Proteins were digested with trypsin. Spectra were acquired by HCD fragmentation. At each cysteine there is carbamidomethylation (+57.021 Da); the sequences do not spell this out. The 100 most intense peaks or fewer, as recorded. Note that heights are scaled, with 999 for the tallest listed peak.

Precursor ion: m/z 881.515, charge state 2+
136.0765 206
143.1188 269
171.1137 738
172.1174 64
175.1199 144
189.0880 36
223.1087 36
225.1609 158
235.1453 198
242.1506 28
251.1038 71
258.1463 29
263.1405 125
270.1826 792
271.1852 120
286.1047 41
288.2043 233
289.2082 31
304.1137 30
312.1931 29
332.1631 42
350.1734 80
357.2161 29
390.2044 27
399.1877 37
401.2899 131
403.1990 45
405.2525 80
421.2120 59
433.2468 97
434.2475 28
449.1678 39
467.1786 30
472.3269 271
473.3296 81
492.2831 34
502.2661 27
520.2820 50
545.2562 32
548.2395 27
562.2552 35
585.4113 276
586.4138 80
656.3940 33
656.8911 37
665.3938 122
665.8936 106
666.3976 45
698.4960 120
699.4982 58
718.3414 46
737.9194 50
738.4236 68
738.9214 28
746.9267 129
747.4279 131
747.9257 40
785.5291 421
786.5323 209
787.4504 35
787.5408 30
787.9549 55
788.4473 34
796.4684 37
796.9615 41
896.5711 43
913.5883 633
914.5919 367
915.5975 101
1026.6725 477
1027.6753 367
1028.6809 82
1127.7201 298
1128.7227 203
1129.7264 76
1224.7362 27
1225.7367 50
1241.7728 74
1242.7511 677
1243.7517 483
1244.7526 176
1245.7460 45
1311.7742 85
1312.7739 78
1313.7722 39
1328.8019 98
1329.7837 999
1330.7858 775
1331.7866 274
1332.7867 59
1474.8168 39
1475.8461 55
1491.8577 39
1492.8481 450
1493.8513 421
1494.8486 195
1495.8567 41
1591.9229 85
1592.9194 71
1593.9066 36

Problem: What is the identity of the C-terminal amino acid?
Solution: That is arginine (R).

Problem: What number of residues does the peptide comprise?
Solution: A total of 16 residues.

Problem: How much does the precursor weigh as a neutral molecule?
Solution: 1761.015 Da. Working: subtract the proton mass 1.00728 from the m/z, then multiply by 2.

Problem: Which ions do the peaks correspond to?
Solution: 175.1199 = y1 +R, 288.2043 = y2 +I, 401.2899 = y3 +I, 472.3269 = y4 +A, 585.4113 = y5 +I, 698.4960 = y6 +I, 785.5291 = y7 +S, 913.5883 = y8 +Q, 1026.6725 = y9 +I, 1127.7201 = y10 +T, 1242.7511 = y11 +N(deam), 1329.7837 = y12 +S, 665.3938 = y12^2, 1492.8481 = y13 +Y, 746.9267 = y13^2, 1591.9229 = y14 +V, 796.4684 = y14^2, 171.1137 = b2 +AV, 270.1826 = b3 +V, 433.2468 = b4 +Y, 520.2820 = b5 +S, 1474.8168 = b14, 1224.7362 = y11-H2O, 1311.7742 = y12-H2O, 656.3940 = y12-H2O^2, 737.9194 = y13-H2O^2, 787.4504 = y14-H2O^2, 787.9549 = y14-NH3^2, 502.2661 = b5-H2O, 718.3414 = b7-H2O, 143.1188 = a2, 405.2525 = a4, 492.2831 = a5, 223.1087 = int. YS-CO, 235.1453 = int. VY-CO, 242.1506 = int. IQ, 251.1038 = int. YS, 263.1405 = int. VY, 286.1047 = int. SN(deam)T-H2O, 304.1137 = int. SN(deam)T, 332.1631 = int. VYS-H2O, 350.1734 = int. VYS, 467.1786 = int. YSN(deam)T, 136.0765 = imm. Y, 172.1174 = b2+i, 271.1852 = b3+i, 289.2082 = y2+i, 434.2475 = b4+i, 473.3296 = y4+i, 586.4138 = y5+i, 656.8911 = y12-H2O^2+i, 665.8936 = y12^2+i, 666.3976 = y12^2+2i, 699.4982 = y6+i, 738.4236 = y13-H2O^2+i, 738.9214 = y13-H2O^2+2i, 747.4279 = y13^2+i, 747.9257 = y13^2+2i, 786.5323 = y7+i, 787.5408 = y7+2i, 914.5919 = y8+i, 915.5975 = y8+2i, 1027.6753 = y9+i, 1028.6809 = y9+2i, 1128.7227 = y10+i, 1129.7264 = y10+2i, 1243.7517 = y11+i, 1244.7526 = y11+2i, 1245.7460 = y11+3i, 1312.7739 = y12-H2O+i, 1313.7722 = y12-H2O+2i, 1330.7858 = y12+i, 1331.7866 = y12+2i, 1332.7867 = y12+3i, 1493.8513 = y13+i, 1494.8486 = y13+2i, 1495.8567 = y13+3i, 1592.9194 = y14+i

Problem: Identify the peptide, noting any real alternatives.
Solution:
1. AVVYSN(deam)TIQSIIAIIR - 0.99

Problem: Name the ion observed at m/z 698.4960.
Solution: Peak at m/z 698.4960, assigned y6: the last 6 residues (IIAIIR), charge 1+.